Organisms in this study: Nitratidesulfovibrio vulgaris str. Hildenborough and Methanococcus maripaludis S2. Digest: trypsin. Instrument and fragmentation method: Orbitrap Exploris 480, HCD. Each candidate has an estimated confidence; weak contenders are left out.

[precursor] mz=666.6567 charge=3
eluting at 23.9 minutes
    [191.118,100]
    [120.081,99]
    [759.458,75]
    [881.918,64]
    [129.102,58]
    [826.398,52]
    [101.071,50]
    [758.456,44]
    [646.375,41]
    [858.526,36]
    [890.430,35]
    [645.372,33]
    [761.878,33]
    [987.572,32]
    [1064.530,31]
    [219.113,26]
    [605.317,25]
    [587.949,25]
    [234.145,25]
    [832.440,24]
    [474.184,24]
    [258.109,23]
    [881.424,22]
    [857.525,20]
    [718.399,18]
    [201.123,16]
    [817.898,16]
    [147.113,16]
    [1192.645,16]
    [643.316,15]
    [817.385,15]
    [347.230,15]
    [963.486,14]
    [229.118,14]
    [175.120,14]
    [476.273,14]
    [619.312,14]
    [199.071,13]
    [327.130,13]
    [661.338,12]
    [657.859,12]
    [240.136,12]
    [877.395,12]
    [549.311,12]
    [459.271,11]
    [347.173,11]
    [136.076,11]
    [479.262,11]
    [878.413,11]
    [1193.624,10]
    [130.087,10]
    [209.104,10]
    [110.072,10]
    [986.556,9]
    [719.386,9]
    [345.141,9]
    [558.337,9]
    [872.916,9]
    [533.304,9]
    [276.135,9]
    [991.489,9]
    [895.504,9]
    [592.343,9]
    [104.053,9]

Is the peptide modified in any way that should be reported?
No.

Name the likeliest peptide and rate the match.
AFQESNEKTMNLEELSK
Certainty: very high

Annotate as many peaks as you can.
101.071 → immonium Q
104.053 → immonium M
120.081 → immonium F
129.102 → y1-H2O
130.087 → y1-NH3
147.113 → y1
191.118 → a2
201.123 → internal LS
219.113 → b2
234.145 → y2
258.109 → internal QE
276.135 → internal FQ
347.173 → b3
347.230 → y3
476.273 → y4
605.317 → y5
661.338 → y11++
718.399 → y6
761.878 → y13++
817.385 → y14-H2O++
826.398 → y14++
832.440 → y7
881.424 → y15-H2O++
881.918 → y15-NH3++
890.430 → y15++
963.486 → y8
1064.530 → y9
Further peaks fit a co-eluting peptide: DTQEVLSVNVAR (2+, m/z 665.85): y1 175.120, b3 345.141, y4 459.271, b4 474.184, y5 558.337, y6 645.372, y7 758.456, y8 857.525